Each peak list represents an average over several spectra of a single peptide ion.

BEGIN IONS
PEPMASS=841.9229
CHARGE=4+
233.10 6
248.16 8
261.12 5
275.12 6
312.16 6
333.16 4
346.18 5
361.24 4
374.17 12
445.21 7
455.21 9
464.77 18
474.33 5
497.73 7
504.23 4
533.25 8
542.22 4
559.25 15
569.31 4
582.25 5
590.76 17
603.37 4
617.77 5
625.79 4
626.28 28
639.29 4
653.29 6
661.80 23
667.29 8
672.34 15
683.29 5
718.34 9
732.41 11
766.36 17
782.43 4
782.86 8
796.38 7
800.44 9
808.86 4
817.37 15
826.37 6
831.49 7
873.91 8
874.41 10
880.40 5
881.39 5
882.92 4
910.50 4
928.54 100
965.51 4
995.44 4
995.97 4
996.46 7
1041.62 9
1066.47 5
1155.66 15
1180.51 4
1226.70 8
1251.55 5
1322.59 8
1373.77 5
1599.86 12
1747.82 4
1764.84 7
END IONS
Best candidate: HHQTYVNNAN[Deamidated]AALESLPEFAN[Deamidated]LPVEELITK, 0.55; else HHQTYVN[Deamidated]NANAALESLPEFAN[Deamidated]LPVEELITK, 0.20; else HHQTYVNN[Deamidated]ANAALESLPEFAN[Deamidated]LPVEELITK, 0.20
Source protein: Superoxide dismutase [Mn] (sodA, P00448) | Location: 31-60 | Organism: Escherichia coli
Fragment annotation for the leading candidate:
y2	248.16
b2	275.12
y3	361.24
int PEF	374.17
int PEFA	445.21
int PVEE	455.21
y8++	464.77
y4	474.33
b8++	497.73
b4	504.23
b9++	533.25
b10-NH3++	582.25
b10++	590.76
y5	603.37
b11-NH3++	617.77
b11++	626.28
a5	639.29
b12-NH3++	653.29
b12++	661.80
b5	667.29
b13++	718.34
y6	732.41
b6	766.36
b14++	782.86
b15-H2O++	817.37
b15++	826.37
y7	831.49
b16-H2O++	873.91
b16-NH3++	874.41
b7	880.40
b7 13C	881.39
b16++	882.92
y8	928.54
y17++	965.51
b18++	995.97
b18++ 13C	996.46
y9	1041.62
b10	1180.51
b11	1251.55
b12	1322.59
b16	1764.84

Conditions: The sample analysed here came from Escherichia coli. The method of fragmentation was HCD.